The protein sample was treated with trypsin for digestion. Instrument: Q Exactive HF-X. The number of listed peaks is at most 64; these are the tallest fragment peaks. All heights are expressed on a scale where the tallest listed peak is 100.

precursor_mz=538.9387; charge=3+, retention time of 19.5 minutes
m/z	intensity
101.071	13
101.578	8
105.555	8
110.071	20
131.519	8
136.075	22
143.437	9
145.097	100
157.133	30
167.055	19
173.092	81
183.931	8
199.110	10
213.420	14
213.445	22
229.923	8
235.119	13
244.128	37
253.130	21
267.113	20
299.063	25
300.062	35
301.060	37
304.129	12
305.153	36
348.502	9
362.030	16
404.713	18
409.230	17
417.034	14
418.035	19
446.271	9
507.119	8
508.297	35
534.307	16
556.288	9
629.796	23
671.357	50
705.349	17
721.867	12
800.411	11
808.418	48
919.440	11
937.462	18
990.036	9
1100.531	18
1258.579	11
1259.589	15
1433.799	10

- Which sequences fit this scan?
  TAALGTYEHYVRPH [confident, 99%]

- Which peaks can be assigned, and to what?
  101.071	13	unassigned
101.578	8	unassigned
105.555	8	unassigned
110.071	20	immonium H
131.519	8	unassigned
136.075	22	immonium Y
143.437	9	unassigned
145.097	100	a2
157.133	30	unassigned
167.055	19	unassigned
173.092	81	b2
183.931	8	unassigned
199.110	10	unassigned
213.420	14	unassigned
213.445	22	unassigned
229.923	8	unassigned
235.119	13	y2-H2O
244.128	37	b3
253.130	21	y2
267.113	20	unassigned
299.063	25	unassigned
300.062	35	unassigned
301.060	37	unassigned
304.129	12	unassigned
305.153	36	unassigned
348.502	9	unassigned
362.030	16	unassigned
404.713	18	y6++
409.230	17	y3
417.034	14	unassigned
418.035	19	unassigned
446.271	9	unassigned
507.119	8	unassigned
508.297	35	y4
534.307	16	unassigned
556.288	9	unassigned
629.796	23	y10++
671.357	50	y5
705.349	17	unassigned
721.867	12	y12++
800.411	11	unassigned
808.418	48	y6
919.440	11	y7-H2O
937.462	18	y7
990.036	9	unassigned
1100.531	18	y8
1258.579	11	y10
1259.589	15	y10 M+1
1433.799	10	unassigned

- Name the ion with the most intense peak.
  What appears at m/z 145.097 is a2, namely the first 2 residues (TA), charge 1+, minus CO.